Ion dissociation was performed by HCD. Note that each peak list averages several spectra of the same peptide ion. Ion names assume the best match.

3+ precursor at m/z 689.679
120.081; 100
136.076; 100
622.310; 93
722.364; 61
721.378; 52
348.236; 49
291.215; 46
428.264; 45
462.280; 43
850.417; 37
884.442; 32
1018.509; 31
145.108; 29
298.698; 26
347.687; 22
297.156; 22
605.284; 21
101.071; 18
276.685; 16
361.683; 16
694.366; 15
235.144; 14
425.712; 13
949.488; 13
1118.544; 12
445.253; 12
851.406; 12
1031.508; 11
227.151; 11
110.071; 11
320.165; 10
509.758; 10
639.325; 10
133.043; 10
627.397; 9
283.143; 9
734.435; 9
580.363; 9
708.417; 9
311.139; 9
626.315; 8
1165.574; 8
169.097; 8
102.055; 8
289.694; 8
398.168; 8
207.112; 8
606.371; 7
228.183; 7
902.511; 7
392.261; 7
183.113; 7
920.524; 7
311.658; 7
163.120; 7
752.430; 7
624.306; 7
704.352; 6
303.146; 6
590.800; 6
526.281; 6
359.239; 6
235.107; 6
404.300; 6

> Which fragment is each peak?
291.215	y1 +K[iTRAQ4plex]
348.236	y2 +G
462.280	y3 +N
622.310	y4 +C[Carbamidomethyl]
311.658	y4++
721.378	y5 +V
884.442	y6 +Y
1031.508	y7 +F
1118.544	y8 +S
359.239	b2 +[iTRAQ4plex]-IT
722.364	b5 +S[Phospho]PV
850.417	b6 +Q
949.488	b7 +V
445.253	y3-NH3
303.146	y4-NH3++
428.264	b3-H3PO4
605.284	b4-H2O
704.352	b5-H2O
1018.509	b8-H2O
1165.574	b9-H2O
694.366	a5
207.112	internal SF-CO
235.107	internal SF
283.143	internal FY-CO
311.139	internal FY
398.168	internal SFY
101.071	immonium Q
120.081	immonium F
133.043	immonium C(cam)
136.076	immonium Y
145.108	cleaved tag
851.406	b6 M+1

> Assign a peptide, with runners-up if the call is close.
[iTRAQ4plex]-ITS[Phospho]PVQVSFYVC[Carbamidomethyl]NGK[iTRAQ4plex]
How sure: fairly confident, 95%

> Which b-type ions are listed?
b2, b5, b6 and b7.

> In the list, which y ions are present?
y1, y2, y3, y4, y5, y6, y7 and y8.